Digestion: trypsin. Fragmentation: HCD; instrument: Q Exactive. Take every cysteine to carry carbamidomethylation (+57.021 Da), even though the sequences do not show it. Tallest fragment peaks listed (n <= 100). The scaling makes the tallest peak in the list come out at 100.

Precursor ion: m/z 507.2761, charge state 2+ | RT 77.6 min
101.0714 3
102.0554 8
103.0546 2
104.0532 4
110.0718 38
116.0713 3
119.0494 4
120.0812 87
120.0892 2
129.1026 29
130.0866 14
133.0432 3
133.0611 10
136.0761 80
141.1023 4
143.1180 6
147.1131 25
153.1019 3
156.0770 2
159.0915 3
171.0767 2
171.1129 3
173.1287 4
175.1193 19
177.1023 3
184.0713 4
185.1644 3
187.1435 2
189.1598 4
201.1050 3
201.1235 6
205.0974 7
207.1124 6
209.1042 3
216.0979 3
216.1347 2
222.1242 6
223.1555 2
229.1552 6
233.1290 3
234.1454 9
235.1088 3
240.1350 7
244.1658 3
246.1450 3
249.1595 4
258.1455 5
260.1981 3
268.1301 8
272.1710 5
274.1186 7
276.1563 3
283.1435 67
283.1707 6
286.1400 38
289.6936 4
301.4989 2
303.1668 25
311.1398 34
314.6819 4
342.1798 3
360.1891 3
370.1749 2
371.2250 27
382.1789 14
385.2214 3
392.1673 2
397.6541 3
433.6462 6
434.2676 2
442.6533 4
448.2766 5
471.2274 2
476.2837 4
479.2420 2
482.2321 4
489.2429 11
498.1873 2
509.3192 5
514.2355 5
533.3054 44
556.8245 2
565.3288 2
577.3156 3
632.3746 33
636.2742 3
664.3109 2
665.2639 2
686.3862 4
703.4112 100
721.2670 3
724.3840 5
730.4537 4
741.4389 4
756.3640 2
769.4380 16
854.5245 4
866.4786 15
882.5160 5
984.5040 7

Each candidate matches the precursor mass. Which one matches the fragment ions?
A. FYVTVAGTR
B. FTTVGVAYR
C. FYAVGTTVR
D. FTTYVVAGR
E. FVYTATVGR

C. The counts of b and y ions that match are 4 for A, 2 for B, 8 for C, 2 for D and 2 for E.

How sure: 99%
Fragment matches:
* 703.4112 = y7
* 120.0812 = imm(F)
* 136.0761 = imm(Y)
* 283.1435 = a2
* 533.3054 = y5
* 311.1398 = b2
* 632.3746 = y6
* 175.1193 = y1
* 866.4786 = y8
* 382.1789 = b3
* 240.1350 = internal VGT-H2O
* 143.1180 = internal AV-CO
* 207.1124 = internal YA-CO
* 201.1235 = internal TV
* 258.1455 = internal VGT
* 686.3862 = y7-NH3
* 476.2837 = y4
* 173.1287 = internal TV-CO
* 235.1088 = internal YA
* 171.1129 = internal AV